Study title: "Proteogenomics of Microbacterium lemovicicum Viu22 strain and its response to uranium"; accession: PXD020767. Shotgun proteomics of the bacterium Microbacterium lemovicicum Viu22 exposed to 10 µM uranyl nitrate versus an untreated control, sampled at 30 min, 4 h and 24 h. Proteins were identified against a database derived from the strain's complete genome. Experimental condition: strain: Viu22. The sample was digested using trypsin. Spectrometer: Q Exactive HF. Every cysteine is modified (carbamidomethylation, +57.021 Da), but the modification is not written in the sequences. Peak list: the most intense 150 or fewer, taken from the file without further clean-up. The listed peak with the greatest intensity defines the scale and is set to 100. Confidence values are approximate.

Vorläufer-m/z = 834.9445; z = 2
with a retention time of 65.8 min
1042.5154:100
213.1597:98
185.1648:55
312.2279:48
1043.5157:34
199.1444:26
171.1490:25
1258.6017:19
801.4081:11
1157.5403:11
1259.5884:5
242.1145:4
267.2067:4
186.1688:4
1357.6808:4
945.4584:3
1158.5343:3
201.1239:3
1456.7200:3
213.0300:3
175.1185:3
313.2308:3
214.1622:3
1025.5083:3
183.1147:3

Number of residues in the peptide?
Length: 16 residues.

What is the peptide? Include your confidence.
* IVVVTDPGSPLEESAR | 99%

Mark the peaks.
ion	m/z
internal VV-CO	171.1490
y1	175.1185
a2	185.1648
a2 13C	186.1688
internal VV	199.1444
internal VT	201.1239
b2	213.1597
b2 13C	214.1622
internal PGS	242.1145
b3	312.2279
b3 13C	313.2308
y7	801.4081
y9	945.4584
y10	1042.5154
y10 13C	1043.5157
y11	1157.5403
y11 13C	1158.5343
y14	1456.7200

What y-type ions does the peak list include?
y1, y7, y9, y10, y11 and y14.

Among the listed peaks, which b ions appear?
b2 and b3.

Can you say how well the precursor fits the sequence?
The mass error is +0.9 ppm, as the calculated m/z is 834.9438.